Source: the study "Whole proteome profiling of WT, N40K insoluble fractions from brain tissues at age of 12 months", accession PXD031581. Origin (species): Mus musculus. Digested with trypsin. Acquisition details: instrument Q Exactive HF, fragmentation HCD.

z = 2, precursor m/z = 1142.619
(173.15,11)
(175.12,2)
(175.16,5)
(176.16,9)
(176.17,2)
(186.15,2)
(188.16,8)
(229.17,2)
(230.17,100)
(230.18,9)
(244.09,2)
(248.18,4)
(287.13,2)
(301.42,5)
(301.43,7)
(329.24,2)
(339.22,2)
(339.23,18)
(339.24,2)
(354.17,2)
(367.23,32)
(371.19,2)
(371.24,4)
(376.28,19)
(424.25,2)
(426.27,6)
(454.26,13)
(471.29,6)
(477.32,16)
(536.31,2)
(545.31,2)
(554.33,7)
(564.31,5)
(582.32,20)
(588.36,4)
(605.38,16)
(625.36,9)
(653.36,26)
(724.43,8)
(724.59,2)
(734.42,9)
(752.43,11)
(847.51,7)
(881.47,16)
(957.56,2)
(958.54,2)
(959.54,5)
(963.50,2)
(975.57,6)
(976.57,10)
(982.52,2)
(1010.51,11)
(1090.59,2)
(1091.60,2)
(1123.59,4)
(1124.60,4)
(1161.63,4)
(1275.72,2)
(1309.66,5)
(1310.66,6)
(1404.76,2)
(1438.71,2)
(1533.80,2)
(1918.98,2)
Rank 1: (tmt)-HSQAVEELADQLEQTK(tmt)
How sure: near certain, 99%
Elemental formula: C92[13C]8H164N24[15N]2O34 | Monoisotopic mass: 2283.2112 Da | Explained intensity: 77% | Bonds covered: 15 of 15 | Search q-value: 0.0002 | Protein match: Myosin-9 (Myh9, Q8VDD5) | Taxon: Mus musculus | Measured neutral mass: 2283.223 Da
Matched peaks: 376.28 (y1) | 477.32 (y2) | 605.38 (y3) | 734.42 (y4) | 847.51 (y5) | 975.57 (y6) | 1090.59 (y7) | 1161.63 (y8) | 367.23 (b1) | 454.26 (b2) | 582.32 (b3) | 653.36 (b4) | 752.43 (b5) | 881.47 (b6) | 1010.51 (b7) | 1123.59 (b8) | 1309.66 (b10) | 588.36 (y3-NH3) | 957.56 (y6-H2O) | 958.54 (y6-NH3) | 564.31 (b3-H2O) | 339.23 (a1) | 426.27 (a2) | 554.33 (a3) | 625.36 (a4) | 724.43 (a5) | 982.52 (a7) | 244.09 (DQ internal) | 287.13 (SQA internal) | 371.19 (QLE internal) | 230.17 (intact tag) | 1124.60 (b8 M+1) | 1310.66 (b10 M+1)